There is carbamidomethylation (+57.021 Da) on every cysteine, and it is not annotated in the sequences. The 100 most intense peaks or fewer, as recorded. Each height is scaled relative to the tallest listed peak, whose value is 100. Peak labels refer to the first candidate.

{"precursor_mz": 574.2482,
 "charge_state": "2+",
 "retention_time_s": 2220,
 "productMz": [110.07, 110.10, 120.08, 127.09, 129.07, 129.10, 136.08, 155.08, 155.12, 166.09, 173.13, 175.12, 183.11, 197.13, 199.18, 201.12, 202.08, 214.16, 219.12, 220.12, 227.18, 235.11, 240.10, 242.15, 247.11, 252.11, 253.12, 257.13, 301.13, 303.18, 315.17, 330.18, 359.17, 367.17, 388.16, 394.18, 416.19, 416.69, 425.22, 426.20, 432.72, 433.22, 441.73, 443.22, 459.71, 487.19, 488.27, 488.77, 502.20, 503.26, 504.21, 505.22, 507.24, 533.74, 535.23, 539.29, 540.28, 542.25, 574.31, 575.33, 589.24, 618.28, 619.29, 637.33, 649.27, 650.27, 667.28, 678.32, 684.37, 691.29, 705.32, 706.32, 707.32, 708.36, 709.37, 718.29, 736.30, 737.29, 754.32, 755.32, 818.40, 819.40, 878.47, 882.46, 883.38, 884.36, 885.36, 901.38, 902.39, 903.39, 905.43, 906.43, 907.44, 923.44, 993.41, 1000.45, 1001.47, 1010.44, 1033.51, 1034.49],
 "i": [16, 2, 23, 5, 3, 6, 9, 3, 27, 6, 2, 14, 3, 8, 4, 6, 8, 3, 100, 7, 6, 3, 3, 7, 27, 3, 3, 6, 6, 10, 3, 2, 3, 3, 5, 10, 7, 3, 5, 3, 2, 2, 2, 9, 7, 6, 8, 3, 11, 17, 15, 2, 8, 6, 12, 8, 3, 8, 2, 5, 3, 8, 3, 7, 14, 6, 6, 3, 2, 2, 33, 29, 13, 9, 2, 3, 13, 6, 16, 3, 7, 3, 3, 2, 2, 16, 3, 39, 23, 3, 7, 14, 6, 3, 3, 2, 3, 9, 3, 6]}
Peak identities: H immonium at 110.07, F immonium at 120.08, Y immonium at 136.08, y1 at 166.09, b2-CH4SO at 183.11, internal NS at 202.08, a2 at 219.12, a2 isotope at 220.12, y2-H2O at 235.11, b2 at 247.11, internal HN at 252.11, y2 at 253.12, internal YH at 301.13, b3-CH4SO at 330.18, y3 at 367.17, internal SYH at 388.16, b3 at 394.18, y4-NH3 at 487.19, internal SYHN at 502.20, y4 at 504.21, y4 isotope at 505.22, internal FSYH at 535.23, precursor-CH4SO^2 at 542.25, y5-H2O at 649.27, y5-H2O isotope at 650.27, y5 at 667.28, y6-H2O at 736.30, y6-NH3 at 737.29, y6 at 754.32, y6 isotope at 755.32, y7-H2O at 883.38, y7-NH3 at 884.36, y7-NH3 isotope at 885.36, y7 at 901.38, y7 isotope at 902.39, y7 2nd isotope at 903.39, y8 at 1000.45
Likeliest peptide: M[Oxidation]VFSYHNSF
Chance of being right: 0.99
Chemical formula: C53H70N12O15S; Monoisotopic mass: 1146.4804 Da; Explained intensity: 52%; Backbone bonds with an ion: 8 of 8; Protein match: Secernin-3 (SCRN3, Q0VDG4); Residues: 148-156; Species: Homo sapiens; Precursor neutral mass: 1146.482 Da; Residues the ladder does not order: none

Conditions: organism=Homo sapiens. The method of fragmentation was HCD.